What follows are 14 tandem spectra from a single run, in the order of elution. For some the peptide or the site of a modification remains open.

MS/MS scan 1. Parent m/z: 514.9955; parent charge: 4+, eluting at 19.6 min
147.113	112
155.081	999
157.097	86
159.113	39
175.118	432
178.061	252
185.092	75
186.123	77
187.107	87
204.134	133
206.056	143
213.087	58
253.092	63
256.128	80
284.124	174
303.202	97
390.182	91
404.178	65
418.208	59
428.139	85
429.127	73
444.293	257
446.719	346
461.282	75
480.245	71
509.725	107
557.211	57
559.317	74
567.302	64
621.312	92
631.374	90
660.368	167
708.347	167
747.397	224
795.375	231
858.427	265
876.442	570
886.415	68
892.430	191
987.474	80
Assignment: QSDDYKESVLPSSC[Carbamidomethyl]TK[Carbamidomethyl]R
Match confidence: toss-up
Peak labels:
  175.12 y1
  428.14 b4-H2O
  429.13 b4-NH3
  446.72 y7(2+)
  461.28 y3
  621.31 y4
  708.35 y5
  795.38 y6
  892.43 y7

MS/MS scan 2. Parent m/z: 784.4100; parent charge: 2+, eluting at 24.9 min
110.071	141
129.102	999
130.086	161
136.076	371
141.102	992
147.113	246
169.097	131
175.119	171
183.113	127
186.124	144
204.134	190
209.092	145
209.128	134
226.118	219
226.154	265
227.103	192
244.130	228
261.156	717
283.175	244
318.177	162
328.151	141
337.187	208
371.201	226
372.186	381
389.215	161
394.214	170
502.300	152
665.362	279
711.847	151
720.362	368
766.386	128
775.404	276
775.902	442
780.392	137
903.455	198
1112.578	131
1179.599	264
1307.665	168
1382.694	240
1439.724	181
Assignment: KPETFK[Carbamidomethyl]DYLQNK
Match confidence: toss-up
Also possible: KPETFKD[Carbamidomethyl]YLQNK - long shot
Positional isomers that this scan does not fully resolve.
Peak labels (best match):
  129.10 y1-H2O
  130.09 y1-NH3
  136.08 Imm-Y
  147.11 y1
  209.09 int. PE-H2O
  209.13 b2-NH3
  226.15 b2
  227.10 int. PE
  244.13 y2-NH3
  261.16 y2
  328.15 int. PET
  337.19 b3-H2O
  371.20 y3-H2O
  372.19 y3-NH3
  389.22 y3
  502.30 y4
  665.36 y5
  711.85 y11-NH3(2+)
  720.36 y11(2+)
  775.40 prec-H2O(2+)
  775.90 prec-NH3(2+)
  780.39 y6
  903.46 b7
  1112.58 y8
  1179.60 b9
  1307.67 b10
  1439.72 y11

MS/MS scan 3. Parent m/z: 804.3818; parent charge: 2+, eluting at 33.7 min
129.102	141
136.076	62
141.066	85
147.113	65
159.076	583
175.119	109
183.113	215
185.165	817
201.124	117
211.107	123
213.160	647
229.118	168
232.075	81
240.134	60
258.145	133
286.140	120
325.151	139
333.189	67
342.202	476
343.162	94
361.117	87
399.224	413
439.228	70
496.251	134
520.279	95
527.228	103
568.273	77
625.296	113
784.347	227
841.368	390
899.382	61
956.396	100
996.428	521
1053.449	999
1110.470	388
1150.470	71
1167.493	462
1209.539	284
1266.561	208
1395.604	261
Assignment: LVEVNPDSE[Carbamidomethyl]EYTR
Match confidence: long shot
Also possible: LVEVNPDSEE[Carbamidomethyl]YTR - long shot; LVEVNPD[Carbamidomethyl]SEEYTR - long shot
Positional isomers that this scan does not fully resolve.
Peak labels (best match):
  136.08 Imm-Y
  175.12 y1
  185.17 a2
  201.12 int. VE-CO
  211.11 int. VE-H2O
  213.16 b2
  229.12 int. VE
  325.15 int. EVN-H2O
  342.20 b3
  343.16 int. EVN
  439.23 y3
  527.23 y8(2+)
  568.27 y4
  841.37 y6
  956.40 y7
  1053.45 y8
  1150.47 y9-NH3
  1167.49 y9
  1266.56 y10
  1395.60 y11

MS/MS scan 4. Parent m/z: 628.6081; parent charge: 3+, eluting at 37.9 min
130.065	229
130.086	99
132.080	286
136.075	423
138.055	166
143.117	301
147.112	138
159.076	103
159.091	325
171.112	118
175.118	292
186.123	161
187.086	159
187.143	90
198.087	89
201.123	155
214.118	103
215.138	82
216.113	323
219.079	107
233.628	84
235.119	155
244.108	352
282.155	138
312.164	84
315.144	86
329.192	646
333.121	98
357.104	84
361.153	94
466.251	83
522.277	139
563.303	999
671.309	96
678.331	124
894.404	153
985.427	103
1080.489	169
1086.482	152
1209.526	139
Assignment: unidentified

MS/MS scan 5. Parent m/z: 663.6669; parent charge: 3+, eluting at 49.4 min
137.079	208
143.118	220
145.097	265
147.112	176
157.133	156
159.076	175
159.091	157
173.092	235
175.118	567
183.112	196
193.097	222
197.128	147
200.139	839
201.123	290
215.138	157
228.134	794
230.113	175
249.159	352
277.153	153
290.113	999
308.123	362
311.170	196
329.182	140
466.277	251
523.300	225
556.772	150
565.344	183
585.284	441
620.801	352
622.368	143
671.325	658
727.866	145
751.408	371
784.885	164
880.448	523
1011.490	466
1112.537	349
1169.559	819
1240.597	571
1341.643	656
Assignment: GSYLNITAGTMEE[Carbamidomethyl]VYKR
Match confidence: long shot
Peak labels:
  145.10 int. TA-CO
  159.08 int. GT
  173.09 int. TA
  175.12 y1
  197.13 int. IT-H2O
  200.14 int. LN-CO
  215.14 int. IT
  228.13 int. LN
  230.11 int. TAG
  249.16 int. YL-CO
  277.15 int. YL
  290.11 b3-H2O
  308.12 b3
  311.17 int. NIT-H2O
  329.18 int. NIT
  466.28 y3
  556.77 y8(2+)
  565.34 y4
  585.28 y9(2+)
  620.80 y10(2+)
  671.33 y11(2+)
  727.87 y12(2+)
  751.41 y5
  784.89 y13(2+)
  880.45 y6
  1011.49 y7
  1112.54 y8
  1169.56 y9
  1240.60 y10
  1341.64 y11

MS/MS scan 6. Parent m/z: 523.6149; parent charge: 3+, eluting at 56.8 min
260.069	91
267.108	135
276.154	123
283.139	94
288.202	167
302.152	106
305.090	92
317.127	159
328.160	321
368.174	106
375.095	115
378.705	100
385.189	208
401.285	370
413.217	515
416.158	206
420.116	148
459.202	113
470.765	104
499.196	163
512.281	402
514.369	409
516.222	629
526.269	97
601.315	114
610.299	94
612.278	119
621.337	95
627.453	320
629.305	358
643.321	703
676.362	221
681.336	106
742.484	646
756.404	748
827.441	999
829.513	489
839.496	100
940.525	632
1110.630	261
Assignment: [Carbamidomethyl]-AAQMGILALMVHEK
Match confidence: likely
Peak labels:
  267.11 int. HE
  276.15 y2
  302.15 int. MGI
  317.13 int. QMG
  328.16 b3
  368.17 int. MVH
  378.71 y6(2+)
  413.22 y3
  459.20 b4
  470.77 y8(2+)
  499.20 b5-NH3
  512.28 y4
  516.22 b5
  612.28 b6-NH3
  621.34 y11(2+)
  629.31 b6
  643.32 y5
  676.36 y12-H2O(2+)
  756.40 y6
  827.44 y7
  940.53 y8
  1110.63 y10

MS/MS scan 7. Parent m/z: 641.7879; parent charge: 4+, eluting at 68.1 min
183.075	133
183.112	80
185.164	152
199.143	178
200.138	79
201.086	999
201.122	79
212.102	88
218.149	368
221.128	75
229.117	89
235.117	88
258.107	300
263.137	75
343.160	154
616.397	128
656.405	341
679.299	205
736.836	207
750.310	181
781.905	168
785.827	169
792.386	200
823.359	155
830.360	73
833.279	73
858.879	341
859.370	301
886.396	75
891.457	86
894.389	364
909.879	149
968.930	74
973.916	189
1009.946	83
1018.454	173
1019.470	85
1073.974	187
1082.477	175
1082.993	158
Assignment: AEAEGATFAAAVLPYVASC[Carbamidomethyl]NAEDAK, carrying a calcium ion in place of two protons (+37.947 Da) at an undetermined site
Match confidence: toss-up
Peak labels:
  183.08 b2-H2O
  200.14 y2-H2O
  201.09 b2
  201.12 y2-NH3
  218.15 y2
  258.11 int. AEG
  263.14 int. YV
  823.36 y15(2+)
  830.36 b9-H2O
  858.88 y16(2+)
  894.39 y17(2+)
  1009.95 y19-NH3(2+)
  1018.45 y19(2+)
  1073.97 y21-NH3(2+)
  1082.48 y21(2+)

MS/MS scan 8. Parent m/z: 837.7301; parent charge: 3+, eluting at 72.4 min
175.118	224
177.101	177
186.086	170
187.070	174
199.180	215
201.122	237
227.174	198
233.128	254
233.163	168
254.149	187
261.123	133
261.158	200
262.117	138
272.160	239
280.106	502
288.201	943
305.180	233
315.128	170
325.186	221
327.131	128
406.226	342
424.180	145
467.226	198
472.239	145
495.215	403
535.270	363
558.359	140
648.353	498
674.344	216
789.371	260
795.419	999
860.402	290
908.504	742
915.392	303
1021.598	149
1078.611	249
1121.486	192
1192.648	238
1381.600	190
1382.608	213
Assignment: LLFNFPPDNAPYTC[Carbamidomethyl]ADAEADIR selected as M+1
Match confidence: very likely
Order not fixed by the main ion series: F3-A10, P11-Y12, T13-C14, A17-D20
Peak labels:
  175.12 y1
  199.18 a2
  227.17 b2
  288.20 y2
  327.13 int. PDN
  424.18 int. PPDN
  495.22 int. PPDNA
  674.34 y6
  789.37 y7
  860.40 y8
  1121.49 y10
  1381.60 y12
  1382.61 y12 isotope

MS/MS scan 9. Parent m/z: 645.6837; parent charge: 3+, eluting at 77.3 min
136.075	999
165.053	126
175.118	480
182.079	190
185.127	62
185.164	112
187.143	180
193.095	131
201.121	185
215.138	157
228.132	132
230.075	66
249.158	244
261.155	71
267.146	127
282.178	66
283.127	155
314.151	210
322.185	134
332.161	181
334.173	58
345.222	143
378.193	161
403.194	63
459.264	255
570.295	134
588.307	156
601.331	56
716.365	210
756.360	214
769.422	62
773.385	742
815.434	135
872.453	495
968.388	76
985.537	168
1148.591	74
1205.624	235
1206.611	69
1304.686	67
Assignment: no reliable match

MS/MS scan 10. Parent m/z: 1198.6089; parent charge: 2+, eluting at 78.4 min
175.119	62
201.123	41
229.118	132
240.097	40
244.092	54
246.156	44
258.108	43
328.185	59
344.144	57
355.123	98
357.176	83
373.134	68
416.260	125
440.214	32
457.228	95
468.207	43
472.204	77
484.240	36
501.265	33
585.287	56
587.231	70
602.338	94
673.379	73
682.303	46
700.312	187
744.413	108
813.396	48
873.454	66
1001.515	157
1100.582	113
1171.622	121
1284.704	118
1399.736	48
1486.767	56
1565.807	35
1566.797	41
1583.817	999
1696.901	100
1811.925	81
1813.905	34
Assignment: IN[Deamidated]VEQDLPSDLAVQEAAWGLAR
Match confidence: very likely
Order not fixed by the main ion series: I1-N2, G19-L20
Peak labels:
  175.12 y1
  201.12 a2
  229.12 b2
  240.10 int. EQ-H2O
  244.09 int. QD
  246.16 y2
  258.11 int. EQ
  328.19 b3
  344.14 int. N[Deamidated]VE
  355.12 int. EQD-H2O
  357.18 int. VEQ
  373.13 int. EQD
  416.26 y4
  457.23 b4
  472.20 int. N[Deamidated]VEQ
  484.24 int. PSDLA
  585.29 b5
  602.34 y5
  673.38 y6
  682.30 b6-H2O
  700.31 b6
  744.41 y7
  813.40 b7
  873.45 y8
  1001.52 y9
  1100.58 y10
  1171.62 y11
  1284.70 y12
  1399.74 y13
  1486.77 y14
  1565.81 y15-H2O
  1566.80 y15-NH3
  1583.82 y15
  1696.90 y16
  1811.93 y17

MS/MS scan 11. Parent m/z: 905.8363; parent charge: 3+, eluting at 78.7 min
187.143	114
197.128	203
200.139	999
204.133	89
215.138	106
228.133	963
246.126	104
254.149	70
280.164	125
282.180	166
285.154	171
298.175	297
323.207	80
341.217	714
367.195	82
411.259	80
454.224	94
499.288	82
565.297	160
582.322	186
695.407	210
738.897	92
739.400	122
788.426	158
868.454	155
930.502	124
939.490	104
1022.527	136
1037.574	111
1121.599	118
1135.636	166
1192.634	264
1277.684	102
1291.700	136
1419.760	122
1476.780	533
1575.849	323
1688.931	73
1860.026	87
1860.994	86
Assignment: no reliable match

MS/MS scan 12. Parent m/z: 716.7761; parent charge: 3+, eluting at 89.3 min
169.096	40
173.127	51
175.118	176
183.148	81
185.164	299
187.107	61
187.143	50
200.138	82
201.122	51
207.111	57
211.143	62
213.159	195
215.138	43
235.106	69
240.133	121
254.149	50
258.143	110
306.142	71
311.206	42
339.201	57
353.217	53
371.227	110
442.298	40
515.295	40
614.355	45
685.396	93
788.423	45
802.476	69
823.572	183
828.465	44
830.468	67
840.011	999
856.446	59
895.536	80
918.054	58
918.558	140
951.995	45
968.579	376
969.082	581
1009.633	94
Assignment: unassigned

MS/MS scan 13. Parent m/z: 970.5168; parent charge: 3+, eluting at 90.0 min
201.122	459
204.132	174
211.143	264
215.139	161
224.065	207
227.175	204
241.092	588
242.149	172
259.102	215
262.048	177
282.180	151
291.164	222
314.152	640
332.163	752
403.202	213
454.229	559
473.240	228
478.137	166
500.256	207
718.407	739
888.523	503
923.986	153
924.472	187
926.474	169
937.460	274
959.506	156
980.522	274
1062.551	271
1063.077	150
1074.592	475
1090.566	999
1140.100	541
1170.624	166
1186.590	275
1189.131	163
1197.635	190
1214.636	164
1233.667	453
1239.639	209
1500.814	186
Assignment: ISM[Oxidation]LAVVGYLVQE[Carbamidomethyl]AGVRLPGTIDYSGK
Match confidence: long shot
Peak labels:
  201.12 b2
  204.13 y2
  291.16 y3
  332.16 int. M[Oxidation]LA
  454.23 y4
  923.99 y17(2+)
  937.46 y9
  980.52 y18(2+)
  1090.57 y20(2+)
  1140.10 y21(2+)

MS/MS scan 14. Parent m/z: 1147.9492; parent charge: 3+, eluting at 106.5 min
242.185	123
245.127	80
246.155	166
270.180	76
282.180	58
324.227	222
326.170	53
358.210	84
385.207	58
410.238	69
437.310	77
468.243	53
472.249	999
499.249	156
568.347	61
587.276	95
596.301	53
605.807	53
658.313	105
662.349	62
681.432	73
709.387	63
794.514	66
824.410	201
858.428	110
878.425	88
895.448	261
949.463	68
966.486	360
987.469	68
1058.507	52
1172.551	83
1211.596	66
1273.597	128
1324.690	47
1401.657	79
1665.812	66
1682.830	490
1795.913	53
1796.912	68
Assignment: [Carbamidomethyl]-LVDNPLDAAPFLPLLLPALQTNAESIADPEAR
Match confidence: likely
Peak labels:
  242.19 a2
  245.13 int. PF
  246.16 y2
  270.18 b2
  282.18 int. LPA
  324.23 int. LPL
  326.17 int. PLD
  358.21 int. PFL
  385.21 b3
  410.24 int. PALQ
  437.31 int. LPLL
  468.24 int. PLDAA
  472.25 y4
  499.25 b4
  568.35 int. PFLPL
  587.28 y5
  596.30 b5
  658.31 y6
  681.43 int. PFLPLL
  709.39 b6
  824.41 b7
  858.43 y8
  878.43 b8-NH3
  895.45 b8
  949.46 b9-NH3
  966.49 b9
  987.47 y9
  1058.51 y10
  1172.55 y11
  1273.60 y12
  1401.66 y13
  1665.81 y16-NH3
  1682.83 y16
  1795.91 y17
  1796.91 y17 isotope

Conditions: The biological source of the sample is Phaeodactylum tricornutum. Conditions of this sample: material: cells. Proteolytic enzyme: trypsin. Data acquired on Q Exactive Plus.